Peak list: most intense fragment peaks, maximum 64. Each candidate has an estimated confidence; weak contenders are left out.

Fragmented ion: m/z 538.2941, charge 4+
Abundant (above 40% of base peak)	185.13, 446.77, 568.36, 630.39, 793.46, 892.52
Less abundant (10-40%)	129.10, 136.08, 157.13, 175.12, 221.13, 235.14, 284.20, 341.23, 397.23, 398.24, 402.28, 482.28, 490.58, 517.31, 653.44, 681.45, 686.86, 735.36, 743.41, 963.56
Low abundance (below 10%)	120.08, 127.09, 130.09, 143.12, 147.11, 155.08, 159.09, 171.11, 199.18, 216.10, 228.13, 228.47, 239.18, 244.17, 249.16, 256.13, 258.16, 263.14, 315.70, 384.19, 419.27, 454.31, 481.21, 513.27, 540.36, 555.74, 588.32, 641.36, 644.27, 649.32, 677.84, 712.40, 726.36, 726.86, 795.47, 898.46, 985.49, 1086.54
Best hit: RALLNLPGTQTSGEAKDGPPK
Chance of being right: 0.99
Modifications: none
Backbone bonds with an ion: 14 of 20
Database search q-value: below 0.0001
Species: Homo sapiens
Measured neutral mass: 2149.147 Da
Peak identities: 129.10: y1-H2O, 130.09: y1-NH3, 147.11: y1, 171.11: y3++, 244.17: y2, 256.13: internal PGT, 341.23: b3, 398.24: y4, 454.31: b4, 490.58: y15+++, 513.27: y5, 540.36: a5, 568.36: b5, 641.36: y6, 649.32: y13-H2O++, 653.44: a6, 677.84: y14-H2O++, 681.45: b6, 712.40: y7, 726.36: y15-H2O++, 726.86: y15-NH3++, 735.36: y15++, 898.46: y9, 985.49: y10, 1086.54: y11
Likely co-fragmented peptide: LAVYIDKVR [z=2] - 175.12: y1, 185.13: b2, 284.20: b3, 402.28: y3, 517.31: y4, 630.39: y5, 793.46: y6, 892.52: y7, 963.56: y8

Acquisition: The sample material stems from Homo sapiens. Experimental condition: strain: HEK-293T; material: nuclear extract; extract: mNeonGreen-Trap immunoprecipitation. enzyme=trypsin. Instrument: Orbitrap Exploris 480, HCD.